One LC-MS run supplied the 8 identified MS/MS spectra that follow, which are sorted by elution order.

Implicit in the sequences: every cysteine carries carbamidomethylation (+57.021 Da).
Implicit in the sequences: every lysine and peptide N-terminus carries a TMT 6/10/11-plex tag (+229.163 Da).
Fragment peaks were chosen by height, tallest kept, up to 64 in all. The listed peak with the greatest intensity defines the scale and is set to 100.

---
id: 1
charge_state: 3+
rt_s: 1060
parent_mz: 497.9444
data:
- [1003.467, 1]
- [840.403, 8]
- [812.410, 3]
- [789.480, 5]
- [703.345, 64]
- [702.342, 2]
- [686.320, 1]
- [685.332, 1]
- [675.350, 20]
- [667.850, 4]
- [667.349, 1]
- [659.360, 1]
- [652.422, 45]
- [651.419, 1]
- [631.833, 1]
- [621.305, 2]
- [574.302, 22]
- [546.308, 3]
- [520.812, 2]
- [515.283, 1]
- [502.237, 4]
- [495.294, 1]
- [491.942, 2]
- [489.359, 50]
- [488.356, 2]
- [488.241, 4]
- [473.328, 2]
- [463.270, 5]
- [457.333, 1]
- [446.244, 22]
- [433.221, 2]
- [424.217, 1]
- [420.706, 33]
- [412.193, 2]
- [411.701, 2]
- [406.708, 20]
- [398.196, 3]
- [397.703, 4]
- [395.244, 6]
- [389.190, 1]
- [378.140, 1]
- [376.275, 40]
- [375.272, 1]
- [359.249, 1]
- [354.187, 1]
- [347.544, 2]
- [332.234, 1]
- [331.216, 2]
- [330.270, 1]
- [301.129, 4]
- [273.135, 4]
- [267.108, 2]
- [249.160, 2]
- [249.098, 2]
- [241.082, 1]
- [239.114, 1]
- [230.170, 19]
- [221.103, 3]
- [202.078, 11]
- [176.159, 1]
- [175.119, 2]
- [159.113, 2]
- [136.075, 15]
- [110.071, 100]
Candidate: TDQEHYIK [99%]
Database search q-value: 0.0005
Protein match: DUF1349 domain-containing protein (EU348_21120, A0A411DT31)
Observed mass: 1490.811 Da
Ions assigned:
ion	m/z
H immonium	110.071
Y immonium	136.075
intact tag	230.170
internal EH-CO	239.114
internal EH-H2O	249.098
internal EH	267.108
internal HY-CO	273.135
internal HY	301.129
b(1)	331.216
y(1)-NH3	359.249
y(1)	376.275
y(4)^2	395.244
b(5)-H2O^2	411.701
b(5)-NH3^2	412.193
b(5)^2	420.706
b(2)	446.244
y(2)	489.359
precursor-H2O^3	491.942
b(6)^2	502.237
y(6)-NH3^2	515.283
a(3)	546.308
b(3)	574.302
y(3)	652.422
a(4)	675.350
b(4)-H2O	685.332
b(4)-NH3	686.320
b(4)	703.345
y(4)	789.480
a(5)	812.410
b(5)	840.403
b(6)	1003.467

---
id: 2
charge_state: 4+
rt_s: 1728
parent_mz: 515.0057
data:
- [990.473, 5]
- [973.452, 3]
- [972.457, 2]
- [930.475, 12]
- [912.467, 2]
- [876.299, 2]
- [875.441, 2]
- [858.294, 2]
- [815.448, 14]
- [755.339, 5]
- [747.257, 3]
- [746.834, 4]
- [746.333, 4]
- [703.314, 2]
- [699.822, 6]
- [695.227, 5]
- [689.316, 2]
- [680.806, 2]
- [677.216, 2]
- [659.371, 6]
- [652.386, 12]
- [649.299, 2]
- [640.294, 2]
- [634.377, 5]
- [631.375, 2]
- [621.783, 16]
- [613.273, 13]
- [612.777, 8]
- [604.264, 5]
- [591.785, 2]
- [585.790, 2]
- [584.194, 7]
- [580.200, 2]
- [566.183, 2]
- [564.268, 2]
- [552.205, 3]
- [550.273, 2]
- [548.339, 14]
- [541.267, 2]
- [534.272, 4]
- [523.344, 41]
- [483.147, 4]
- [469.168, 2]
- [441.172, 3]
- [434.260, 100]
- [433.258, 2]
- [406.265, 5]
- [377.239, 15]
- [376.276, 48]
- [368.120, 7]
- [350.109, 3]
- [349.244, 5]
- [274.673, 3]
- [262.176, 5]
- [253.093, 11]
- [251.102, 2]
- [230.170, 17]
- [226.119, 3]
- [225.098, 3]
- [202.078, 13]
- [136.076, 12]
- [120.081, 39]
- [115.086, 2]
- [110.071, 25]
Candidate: FGPQTDDHDYEFK [99%]
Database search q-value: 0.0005
Protein match: Translation initiation factor IF-3 (infC, A0A1Z3W0L9)
Observed mass: 2055.994 Da
Ions assigned:
ion	m/z
H immonium	110.071
F immonium	120.081
Y immonium	136.076
internal DH-CO	225.098
internal PQ	226.119
intact tag	230.170
internal DH	253.093
y(2)^2	262.176
a(1)	349.244
internal DDH	368.120
y(1)	376.276
b(1)	377.239
a(2)	406.265
b(2)	434.260
internal TDDH	469.168
internal DDHD	483.147
y(2)	523.344
y(6)^2	534.272
b(8)^2	564.268
y(7)^2	591.785
b(9)-H2O^2	612.777
b(9)-NH3^2	613.273
b(9)^2	621.783
a(4)	631.375
y(3)-H2O	634.377
y(8)-H2O^2	640.294
y(8)^2	649.299
y(3)	652.386
b(4)	659.371
y(9)^2	699.822
b(10)^2	703.314
y(10)-NH3^2	755.339
y(4)	815.448
b(6)	875.441
y(5)-H2O	912.467
y(5)	930.475
b(7)-H2O	972.457
b(7)-NH3	973.452
b(7)	990.473

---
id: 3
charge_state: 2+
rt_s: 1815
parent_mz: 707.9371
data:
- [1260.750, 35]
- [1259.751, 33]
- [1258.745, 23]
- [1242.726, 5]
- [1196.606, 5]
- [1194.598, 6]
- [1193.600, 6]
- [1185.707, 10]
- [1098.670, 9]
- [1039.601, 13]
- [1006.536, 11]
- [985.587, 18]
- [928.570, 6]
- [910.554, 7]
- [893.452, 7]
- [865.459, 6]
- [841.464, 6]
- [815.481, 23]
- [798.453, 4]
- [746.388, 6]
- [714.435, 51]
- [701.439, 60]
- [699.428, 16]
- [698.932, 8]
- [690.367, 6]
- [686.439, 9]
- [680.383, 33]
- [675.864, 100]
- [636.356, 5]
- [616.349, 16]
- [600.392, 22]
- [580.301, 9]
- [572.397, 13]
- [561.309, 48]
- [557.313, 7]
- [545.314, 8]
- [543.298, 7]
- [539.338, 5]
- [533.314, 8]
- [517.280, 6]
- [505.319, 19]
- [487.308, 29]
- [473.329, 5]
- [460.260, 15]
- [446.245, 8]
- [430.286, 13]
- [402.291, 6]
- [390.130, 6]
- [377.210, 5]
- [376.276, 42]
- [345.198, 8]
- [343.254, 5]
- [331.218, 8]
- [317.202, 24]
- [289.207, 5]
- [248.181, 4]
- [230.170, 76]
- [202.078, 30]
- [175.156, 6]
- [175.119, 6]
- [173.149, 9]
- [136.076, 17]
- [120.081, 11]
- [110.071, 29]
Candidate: SLGLNPVEK [99%]
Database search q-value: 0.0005
Observed mass: 1413.860 Da
Ions assigned:
ion	m/z
intact tag	230.170
a(1)	289.207
b(1)	317.202
y(1)	376.276
a(2)	402.291
b(2)	430.286
b(3)	487.308
y(2)	505.319
a(4)	572.397
b(4)	600.392
a(5)	686.439
precursor-H2O^2	698.932
precursor-NH3^2	699.428
y(4)	701.439
b(5)	714.435
y(5)-NH3	798.453
y(5)	815.481
b(7)	910.554
y(6)	928.570
y(7)	985.587
b(8)	1039.601
y(8)	1098.670

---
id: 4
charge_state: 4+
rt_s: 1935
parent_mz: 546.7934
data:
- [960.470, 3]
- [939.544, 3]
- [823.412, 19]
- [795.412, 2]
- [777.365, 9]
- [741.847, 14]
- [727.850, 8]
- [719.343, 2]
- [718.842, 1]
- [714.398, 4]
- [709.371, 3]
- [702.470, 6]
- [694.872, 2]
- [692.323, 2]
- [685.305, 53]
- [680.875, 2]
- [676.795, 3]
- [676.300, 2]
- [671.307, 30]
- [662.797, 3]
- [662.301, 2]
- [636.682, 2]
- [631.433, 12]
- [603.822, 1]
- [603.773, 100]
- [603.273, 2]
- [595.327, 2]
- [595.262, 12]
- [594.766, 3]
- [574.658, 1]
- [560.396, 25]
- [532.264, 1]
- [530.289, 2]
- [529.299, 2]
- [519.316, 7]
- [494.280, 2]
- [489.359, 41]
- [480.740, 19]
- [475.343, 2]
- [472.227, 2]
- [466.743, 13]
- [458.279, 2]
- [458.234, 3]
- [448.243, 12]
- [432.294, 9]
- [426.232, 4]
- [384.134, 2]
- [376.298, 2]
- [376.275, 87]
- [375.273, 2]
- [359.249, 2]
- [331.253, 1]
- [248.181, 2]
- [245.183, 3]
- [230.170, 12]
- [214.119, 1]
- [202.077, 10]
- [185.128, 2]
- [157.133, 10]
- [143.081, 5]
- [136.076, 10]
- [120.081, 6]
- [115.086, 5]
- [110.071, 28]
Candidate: TYTNNHMDYIAAAIK [99%]
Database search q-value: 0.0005
Observed mass: 2183.144 Da
Ions assigned:
ion	m/z
H immonium	110.071
internal AA-CO	115.086
Y immonium	136.076
internal AA	143.081
internal IA-CO	157.133
internal IA	185.128
internal AAA	214.119
intact tag	230.170
y(2)^2	245.183
y(1)-NH3	359.249
y(1)	376.275
internal HMD	384.134
b(6)-NH3^2	472.227
b(6)^2	480.740
y(2)	489.359
b(2)	494.280
y(3)	560.396
b(8)-H2O^2	594.766
b(8)-NH3^2	595.262
b(3)	595.327
b(8)^2	603.773
y(4)	631.433
b(9)-H2O^2	676.300
b(9)-NH3^2	676.795
b(9)^2	685.305
y(5)	702.470
b(4)	709.371
b(10)^2	741.847
b(11)^2	777.365
y(12)^2	795.412
b(5)	823.412
b(6)	960.470

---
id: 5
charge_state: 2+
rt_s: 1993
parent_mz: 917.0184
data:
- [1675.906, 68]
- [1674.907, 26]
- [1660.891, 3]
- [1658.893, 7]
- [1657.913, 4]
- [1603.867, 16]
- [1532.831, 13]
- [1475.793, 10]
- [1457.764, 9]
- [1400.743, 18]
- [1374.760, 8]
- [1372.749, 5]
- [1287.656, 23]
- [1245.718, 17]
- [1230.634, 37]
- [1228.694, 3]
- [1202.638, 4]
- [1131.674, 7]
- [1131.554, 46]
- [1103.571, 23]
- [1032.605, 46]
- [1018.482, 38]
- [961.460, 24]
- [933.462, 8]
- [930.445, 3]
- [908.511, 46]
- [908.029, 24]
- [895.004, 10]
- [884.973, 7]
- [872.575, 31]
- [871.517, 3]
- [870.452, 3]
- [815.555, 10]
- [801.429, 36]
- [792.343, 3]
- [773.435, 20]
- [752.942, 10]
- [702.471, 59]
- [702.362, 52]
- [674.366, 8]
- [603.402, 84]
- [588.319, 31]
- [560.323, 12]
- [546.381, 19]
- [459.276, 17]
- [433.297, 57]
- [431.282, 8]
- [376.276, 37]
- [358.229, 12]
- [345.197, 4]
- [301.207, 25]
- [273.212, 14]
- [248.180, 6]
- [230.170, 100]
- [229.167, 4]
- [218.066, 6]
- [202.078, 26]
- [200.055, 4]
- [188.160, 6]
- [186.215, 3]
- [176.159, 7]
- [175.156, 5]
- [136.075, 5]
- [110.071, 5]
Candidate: AGTENVCGIVGLGK [99%]
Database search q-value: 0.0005
Observed mass: 1832.022 Da
Ions assigned:
ion	m/z
intact tag	230.170
a(1)	273.212
b(1)	301.207
b(2)	358.229
y(1)	376.276
a(3)	431.282
y(2)	433.297
b(3)	459.276
y(3)	546.381
a(4)	560.323
b(4)	588.319
y(4)	603.402
a(5)	674.366
b(5)	702.362
y(5)	702.471
a(6)	773.435
b(6)	801.429
y(6)	815.555
y(7)	872.575
precursor-NH3^2	908.511
a(7)	933.462
b(7)	961.460
b(8)	1018.482
y(8)	1032.605
y(9)	1131.674
a(10)	1202.638
y(10)-NH3	1228.694
b(10)	1230.634
y(10)	1245.718
b(11)	1287.656
a(12)	1372.749
y(11)	1374.760
b(12)	1400.743
b(13)	1457.764
y(13)	1532.831

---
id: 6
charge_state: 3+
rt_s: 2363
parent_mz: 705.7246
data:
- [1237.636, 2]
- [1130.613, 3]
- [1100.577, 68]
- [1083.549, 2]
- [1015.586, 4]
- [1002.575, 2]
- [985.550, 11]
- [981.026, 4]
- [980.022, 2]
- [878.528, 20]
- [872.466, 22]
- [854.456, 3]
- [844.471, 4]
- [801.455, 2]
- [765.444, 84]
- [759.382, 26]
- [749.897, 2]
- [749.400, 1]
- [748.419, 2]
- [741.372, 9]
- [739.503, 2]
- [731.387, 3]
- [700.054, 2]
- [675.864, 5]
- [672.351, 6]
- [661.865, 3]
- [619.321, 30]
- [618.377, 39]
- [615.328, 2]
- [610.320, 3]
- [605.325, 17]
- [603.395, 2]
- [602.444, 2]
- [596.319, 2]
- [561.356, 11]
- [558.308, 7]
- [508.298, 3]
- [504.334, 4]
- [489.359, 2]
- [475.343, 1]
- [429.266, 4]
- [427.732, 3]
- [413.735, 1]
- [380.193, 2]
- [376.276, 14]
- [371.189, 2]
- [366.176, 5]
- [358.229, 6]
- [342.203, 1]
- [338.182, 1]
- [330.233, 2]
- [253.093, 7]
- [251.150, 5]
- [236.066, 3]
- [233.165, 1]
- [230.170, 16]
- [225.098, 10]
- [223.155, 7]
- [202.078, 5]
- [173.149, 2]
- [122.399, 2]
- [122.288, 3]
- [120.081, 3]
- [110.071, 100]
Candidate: QAEGGSILDHIFGGQK [99%]
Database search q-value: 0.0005
Observed mass: 2114.152 Da
Ions assigned:
ion	m/z
H immonium	110.071
F immonium	120.081
internal HI-CO	223.155
internal DH-CO	225.098
intact tag	230.170
internal HI	251.150
internal DH	253.093
a(1)	330.233
internal ILD	342.203
b(1)	358.229
internal LDH	366.176
y(1)	376.276
b(2)	429.266
y(2)	504.334
y(7)^2	508.298
b(3)	558.308
y(3)	561.356
b(10)-H2O^2	610.320
b(4)	615.328
y(4)	618.377
b(10)^2	619.321
b(5)	672.351
b(11)^2	675.864
precursor-NH3^3	700.054
a(6)	731.387
b(6)-H2O	741.372
y(5)-NH3	748.419
b(12)^2	749.400
b(12)^2 13C	749.897
b(6)	759.382
y(5)	765.444
a(7)	844.471
b(7)-H2O	854.456
b(7)	872.466
y(6)	878.528
b(8)	985.550
y(7)	1015.586
b(9)-NH3	1083.549
b(9)	1100.577
y(8)	1130.613
b(10)	1237.636

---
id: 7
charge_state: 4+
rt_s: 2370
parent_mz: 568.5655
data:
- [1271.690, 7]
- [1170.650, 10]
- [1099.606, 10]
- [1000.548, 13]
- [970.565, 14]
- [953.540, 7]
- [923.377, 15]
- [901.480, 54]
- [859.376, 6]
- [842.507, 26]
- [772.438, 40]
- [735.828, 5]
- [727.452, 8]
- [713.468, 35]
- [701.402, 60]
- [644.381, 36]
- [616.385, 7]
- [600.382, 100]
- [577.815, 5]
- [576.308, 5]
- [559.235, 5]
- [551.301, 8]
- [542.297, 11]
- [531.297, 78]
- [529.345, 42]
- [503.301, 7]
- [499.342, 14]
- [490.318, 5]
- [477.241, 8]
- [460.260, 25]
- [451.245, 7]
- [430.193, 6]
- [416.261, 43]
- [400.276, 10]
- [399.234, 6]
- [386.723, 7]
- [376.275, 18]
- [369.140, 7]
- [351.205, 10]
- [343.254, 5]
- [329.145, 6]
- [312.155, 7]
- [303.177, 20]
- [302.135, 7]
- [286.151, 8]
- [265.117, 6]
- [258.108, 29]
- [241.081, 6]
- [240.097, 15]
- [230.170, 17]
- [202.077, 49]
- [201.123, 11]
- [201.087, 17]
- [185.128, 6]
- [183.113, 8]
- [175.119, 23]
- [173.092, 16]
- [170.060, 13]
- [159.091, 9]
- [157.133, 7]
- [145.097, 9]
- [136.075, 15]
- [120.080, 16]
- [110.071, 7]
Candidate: TEAIGAEVTAEQEIAILQR [99%]
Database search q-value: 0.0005
Protein match: GatB/YqeY domain-containing protein (EU348_19545, A0A411DSA0)
Observed mass: 2270.233 Da
Ions assigned:
ion	m/z
internal TA-CO	145.097
internal AI-CO	157.133
internal TA	173.092
y(1)	175.119
internal VT-H2O	183.113
internal AI	185.128
internal EA	201.087
internal VT	201.123
intact tag	230.170
internal EQ-H2O	240.097
internal EQ	258.108
y(2)-NH3	286.151
internal TAE	302.135
y(2)	303.177
internal AEQ	329.145
y(3)-NH3	399.234
y(3)	416.261
internal TAEQ	430.193
b(2)	460.260
a(3)	503.301
y(4)	529.345
b(3)	531.297
y(5)	600.382
a(4)	616.385
b(4)	644.381
b(5)	701.402
y(6)	713.468
b(6)	772.438
y(7)	842.507
b(7)	901.480
y(8)-NH3	953.540
y(8)	970.565
b(8)	1000.548
y(9)	1099.606
y(10)	1170.650
y(11)	1271.690

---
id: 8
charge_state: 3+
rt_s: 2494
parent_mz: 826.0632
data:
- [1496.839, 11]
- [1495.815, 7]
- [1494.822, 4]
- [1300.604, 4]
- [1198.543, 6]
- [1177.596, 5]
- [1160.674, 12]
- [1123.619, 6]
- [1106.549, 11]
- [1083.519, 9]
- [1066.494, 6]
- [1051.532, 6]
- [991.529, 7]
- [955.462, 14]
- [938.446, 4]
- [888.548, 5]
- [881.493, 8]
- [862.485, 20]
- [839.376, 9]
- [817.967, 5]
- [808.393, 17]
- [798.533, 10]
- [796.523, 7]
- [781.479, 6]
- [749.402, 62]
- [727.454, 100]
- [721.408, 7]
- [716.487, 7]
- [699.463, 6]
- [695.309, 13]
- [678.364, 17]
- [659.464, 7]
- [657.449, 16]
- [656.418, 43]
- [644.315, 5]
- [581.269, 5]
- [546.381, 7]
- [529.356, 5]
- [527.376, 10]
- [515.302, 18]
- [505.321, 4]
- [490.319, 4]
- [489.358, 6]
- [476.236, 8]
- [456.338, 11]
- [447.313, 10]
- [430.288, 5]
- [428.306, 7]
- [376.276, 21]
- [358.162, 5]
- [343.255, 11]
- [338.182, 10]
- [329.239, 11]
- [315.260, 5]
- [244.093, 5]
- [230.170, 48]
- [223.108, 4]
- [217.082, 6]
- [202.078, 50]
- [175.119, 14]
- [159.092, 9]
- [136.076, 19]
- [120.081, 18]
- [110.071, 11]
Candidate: IGDYAIEDATDQFLNNEYR [99%]
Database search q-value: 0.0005
Protein match: tRNA pseudouridine synthase B (truB, A0A411DLJ5)
Observed mass: 2475.168 Da
Ions assigned:
ion	m/z
F immonium	120.081
Y immonium	136.076
y(1)	175.119
intact tag	230.170
a(1)	315.260
y(2)	338.182
b(1)	343.255
internal IED	358.162
b(3)	515.302
y(4)	581.269
b(4)	678.364
y(5)	695.309
a(5)	721.408
b(5)	749.402
y(6)	808.393
b(6)	862.485
y(7)	955.462
b(7)	991.529
y(8)-NH3	1066.494
y(8)	1083.519
b(8)	1106.549
b(9)	1177.596
y(9)	1198.543

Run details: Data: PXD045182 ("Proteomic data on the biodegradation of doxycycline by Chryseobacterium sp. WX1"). Source species: Chryseobacterium sp. P567. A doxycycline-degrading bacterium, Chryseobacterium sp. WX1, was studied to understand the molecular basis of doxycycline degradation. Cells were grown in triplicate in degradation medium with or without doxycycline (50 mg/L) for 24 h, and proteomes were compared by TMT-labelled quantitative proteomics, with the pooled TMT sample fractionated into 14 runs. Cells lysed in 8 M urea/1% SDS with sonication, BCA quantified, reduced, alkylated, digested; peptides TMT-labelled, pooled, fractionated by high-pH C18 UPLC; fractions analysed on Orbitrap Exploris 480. Experimental condition: strain: WX1; material: cells; time: 24 h; medium: doxycycline degradation medium. The peptides come from proteins digested with trypsin. Acquisition details: instrument Orbitrap Exploris 480, fragmentation HCD.